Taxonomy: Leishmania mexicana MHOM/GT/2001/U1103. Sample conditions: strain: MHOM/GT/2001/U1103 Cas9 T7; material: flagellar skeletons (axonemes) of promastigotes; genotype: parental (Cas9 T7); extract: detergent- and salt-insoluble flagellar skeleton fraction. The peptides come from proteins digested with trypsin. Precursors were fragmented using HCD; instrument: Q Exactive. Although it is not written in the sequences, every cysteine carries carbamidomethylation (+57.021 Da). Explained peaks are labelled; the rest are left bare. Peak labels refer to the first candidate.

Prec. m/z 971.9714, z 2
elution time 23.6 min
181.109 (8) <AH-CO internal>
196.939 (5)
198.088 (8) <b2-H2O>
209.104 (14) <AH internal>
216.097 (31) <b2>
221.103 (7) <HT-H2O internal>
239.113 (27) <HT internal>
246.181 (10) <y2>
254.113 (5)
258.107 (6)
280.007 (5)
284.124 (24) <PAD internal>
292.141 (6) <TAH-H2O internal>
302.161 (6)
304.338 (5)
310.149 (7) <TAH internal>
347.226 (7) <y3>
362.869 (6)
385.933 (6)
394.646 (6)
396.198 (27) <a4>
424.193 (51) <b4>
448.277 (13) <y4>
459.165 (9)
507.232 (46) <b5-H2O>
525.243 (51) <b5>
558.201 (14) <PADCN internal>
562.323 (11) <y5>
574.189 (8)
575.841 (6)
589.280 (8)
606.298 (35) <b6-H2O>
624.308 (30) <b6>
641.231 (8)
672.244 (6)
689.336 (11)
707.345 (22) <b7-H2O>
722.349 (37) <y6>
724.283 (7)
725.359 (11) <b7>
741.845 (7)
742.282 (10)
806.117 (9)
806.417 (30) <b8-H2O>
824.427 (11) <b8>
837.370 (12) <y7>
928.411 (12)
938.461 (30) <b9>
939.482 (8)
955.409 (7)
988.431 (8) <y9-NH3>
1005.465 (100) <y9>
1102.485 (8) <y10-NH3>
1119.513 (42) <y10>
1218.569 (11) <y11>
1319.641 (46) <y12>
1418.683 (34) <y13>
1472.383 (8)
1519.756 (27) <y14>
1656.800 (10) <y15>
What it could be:
  NTAHTVTVNPADCNTTVK (prob. 0.99)
Elemental formula: C79H131N25O30S
Error: +3.5 ppm
Backbone bonds with an ion: 14 of 17
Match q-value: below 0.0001
Source protein: Profilin (LMXM_31_0520, E9B2H5)
Residues: 122-139
Neutral mass: 1941.928 Da
Stretches of unproven order: N1-T2, P10-A11, V17-K18